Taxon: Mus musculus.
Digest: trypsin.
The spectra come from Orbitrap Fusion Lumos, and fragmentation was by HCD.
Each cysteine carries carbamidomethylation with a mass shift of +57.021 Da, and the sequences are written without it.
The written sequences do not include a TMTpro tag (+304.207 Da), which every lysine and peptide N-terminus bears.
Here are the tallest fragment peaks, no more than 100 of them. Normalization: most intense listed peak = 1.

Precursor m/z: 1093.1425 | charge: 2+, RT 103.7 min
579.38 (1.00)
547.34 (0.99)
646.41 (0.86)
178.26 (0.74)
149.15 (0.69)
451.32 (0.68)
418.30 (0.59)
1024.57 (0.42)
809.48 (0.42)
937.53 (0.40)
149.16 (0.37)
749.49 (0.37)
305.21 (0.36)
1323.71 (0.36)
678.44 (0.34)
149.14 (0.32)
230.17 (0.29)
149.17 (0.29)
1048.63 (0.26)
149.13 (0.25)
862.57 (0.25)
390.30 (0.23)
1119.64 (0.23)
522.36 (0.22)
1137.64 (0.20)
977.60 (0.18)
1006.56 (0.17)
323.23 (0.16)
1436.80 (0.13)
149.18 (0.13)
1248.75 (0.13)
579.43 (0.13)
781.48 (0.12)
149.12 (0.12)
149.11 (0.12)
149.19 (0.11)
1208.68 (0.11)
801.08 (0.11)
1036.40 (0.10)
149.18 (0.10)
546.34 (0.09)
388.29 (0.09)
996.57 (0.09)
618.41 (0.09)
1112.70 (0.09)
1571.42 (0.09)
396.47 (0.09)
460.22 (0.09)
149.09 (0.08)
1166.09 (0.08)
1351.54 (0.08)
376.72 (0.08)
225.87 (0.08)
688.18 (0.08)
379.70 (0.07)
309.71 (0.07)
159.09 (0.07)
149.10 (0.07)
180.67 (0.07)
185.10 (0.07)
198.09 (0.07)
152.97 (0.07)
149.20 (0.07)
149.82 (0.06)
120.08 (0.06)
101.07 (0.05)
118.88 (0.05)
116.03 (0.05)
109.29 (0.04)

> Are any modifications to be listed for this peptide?
Negative.

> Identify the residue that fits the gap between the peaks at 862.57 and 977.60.
Delta = 115.03; match: aspartate (D) (residue mass 115.03).

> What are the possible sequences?
LEVYQSIADLAVGAK
Confidence: 0.99
Also possible: none

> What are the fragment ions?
{"imm Q": 101.07, "intact tag": 305.21, "a1": 390.30, "b1": 418.30, "y1": 451.32, "y2": 522.36, "b2": 547.34, "y3": 579.38, "a3": 618.41, "b3": 646.41, "y4": 678.44, "y5": 749.49, "a4": 781.48, "b4": 809.48, "y6": 862.57, "b5": 937.53, "y7": 977.60, "a6": 996.57, "b6-H2O": 1006.56, "b6": 1024.57, "y8": 1048.63, "b7-H2O": 1119.64, "b7": 1137.64, "b8": 1208.68, "y10": 1248.75, "b9": 1323.71, "b10": 1436.80}

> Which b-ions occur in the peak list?
b1, b2, b3, b4, b5, b6, b7, b8, b9 and b10.

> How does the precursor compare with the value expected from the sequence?
m/z calculated: 1093.1398. Resulting error: +2.4 ppm.

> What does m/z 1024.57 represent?
m/z 1024.57 corresponds to b6, i.e. the first 6 residues (LEVYQS), charge 1+.

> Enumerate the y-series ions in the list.
y1, y2, y3, y4, y5, y6, y7, y8 and y10.